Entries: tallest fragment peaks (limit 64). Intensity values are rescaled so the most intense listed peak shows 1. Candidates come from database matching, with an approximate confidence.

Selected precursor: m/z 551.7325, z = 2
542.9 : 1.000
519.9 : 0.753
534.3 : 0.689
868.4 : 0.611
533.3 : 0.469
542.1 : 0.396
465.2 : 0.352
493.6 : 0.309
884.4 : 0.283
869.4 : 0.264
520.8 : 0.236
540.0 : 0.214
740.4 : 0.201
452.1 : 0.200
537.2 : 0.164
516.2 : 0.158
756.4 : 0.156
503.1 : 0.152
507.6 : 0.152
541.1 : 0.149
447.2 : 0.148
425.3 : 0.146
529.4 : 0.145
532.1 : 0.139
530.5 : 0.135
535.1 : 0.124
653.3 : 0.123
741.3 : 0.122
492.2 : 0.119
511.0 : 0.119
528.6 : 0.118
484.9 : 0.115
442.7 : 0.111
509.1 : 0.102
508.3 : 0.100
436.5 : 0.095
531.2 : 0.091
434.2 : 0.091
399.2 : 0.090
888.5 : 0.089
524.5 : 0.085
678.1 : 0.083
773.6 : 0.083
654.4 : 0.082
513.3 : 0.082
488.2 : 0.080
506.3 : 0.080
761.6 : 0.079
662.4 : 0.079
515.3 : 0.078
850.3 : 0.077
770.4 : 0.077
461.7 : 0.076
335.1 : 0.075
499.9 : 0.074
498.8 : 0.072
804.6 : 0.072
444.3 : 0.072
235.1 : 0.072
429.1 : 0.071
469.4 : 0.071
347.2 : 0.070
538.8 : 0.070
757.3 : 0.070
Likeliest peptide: SM[Oxidation]GASLDMM[Oxidation]K
Reliability: possible, 55%
Runners-up: SM[Oxidation]GASLDM[Oxidation]MK, possible, 40%
Same sequence; the site is what is uncertain.
Assignments for the leading candidate: 425.3: y3 | 540.0: y4 | 653.3: y5 | 740.4: y6 | 868.4: y8 | 508.3: y9++ | 235.1: b2 | 678.1: b7 | 850.3: y8-H2O | 335.1: a4 | 542.9: precursor-H2O++ | 741.3: y6 isotope | 869.4: y8 isotope

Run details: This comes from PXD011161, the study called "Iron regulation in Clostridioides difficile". In terms of species, the sample is from Clostridioides difficile 050-P50-2011. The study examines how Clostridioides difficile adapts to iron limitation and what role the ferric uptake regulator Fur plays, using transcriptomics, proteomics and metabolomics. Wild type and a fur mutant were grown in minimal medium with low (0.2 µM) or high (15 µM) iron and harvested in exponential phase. Recorded for this sample: material: cells (cytoplasmic proteome); genotype: wild type; treatment: high iron; dose: 15 µM iron; time: exponential growth phase; medium: Clostridium difficile minimal medium (CDMM). The enzyme used for digestion was trypsin. Tandem mass spectra were obtained on LTQ Orbitrap Elite by means of CID fragmentation. Fragment tolerance: 0.5 m/z.